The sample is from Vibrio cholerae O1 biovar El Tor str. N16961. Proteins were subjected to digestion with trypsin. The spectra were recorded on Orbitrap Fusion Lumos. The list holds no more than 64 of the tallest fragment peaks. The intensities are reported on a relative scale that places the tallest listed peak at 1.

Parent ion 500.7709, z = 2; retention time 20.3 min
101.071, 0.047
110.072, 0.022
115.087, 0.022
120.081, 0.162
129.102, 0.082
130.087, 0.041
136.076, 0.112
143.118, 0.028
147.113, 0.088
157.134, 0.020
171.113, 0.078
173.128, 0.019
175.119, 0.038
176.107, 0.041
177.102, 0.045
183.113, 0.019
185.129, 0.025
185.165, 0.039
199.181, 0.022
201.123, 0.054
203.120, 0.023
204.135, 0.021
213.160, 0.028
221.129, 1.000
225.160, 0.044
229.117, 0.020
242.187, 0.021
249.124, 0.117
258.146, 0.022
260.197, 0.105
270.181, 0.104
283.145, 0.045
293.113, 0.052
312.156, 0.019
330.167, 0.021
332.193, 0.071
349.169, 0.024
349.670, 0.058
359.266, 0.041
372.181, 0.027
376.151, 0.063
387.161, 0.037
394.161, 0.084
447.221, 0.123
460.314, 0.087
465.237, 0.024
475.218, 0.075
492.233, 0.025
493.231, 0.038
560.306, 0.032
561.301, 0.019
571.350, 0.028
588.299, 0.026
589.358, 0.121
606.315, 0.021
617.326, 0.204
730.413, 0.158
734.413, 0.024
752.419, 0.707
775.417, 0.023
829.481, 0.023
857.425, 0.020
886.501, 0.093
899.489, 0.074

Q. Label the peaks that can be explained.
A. 147.113 -> y1 | 260.197 -> y2 | 359.266 -> y3 | 460.314 -> y4 | 589.358 -> y5 | 752.419 -> y6 | 899.489 -> y7 | 249.124 -> b2 | 129.102 -> y1-H2O | 130.087 -> y1-NH3 | 242.187 -> y2-H2O | 571.350 -> y5-H2O | 734.413 -> y6-H2O | 221.129 -> a2 | 173.128 -> int. TV-CO | 183.113 -> int. TV-H2O | 185.165 -> int. VL-CO | 201.123 -> int. TV | 213.160 -> int. VL | 293.113 -> int. YE | 312.156 -> int. ETV-H2O | 330.167 -> int. ETV | 376.151 -> int. YET-H2O | 394.161 -> int. YET | 493.231 -> int. YETV | 120.081 -> imm(F) | 136.076 -> imm(Y)

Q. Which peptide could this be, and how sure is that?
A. TFYETVLK (99%)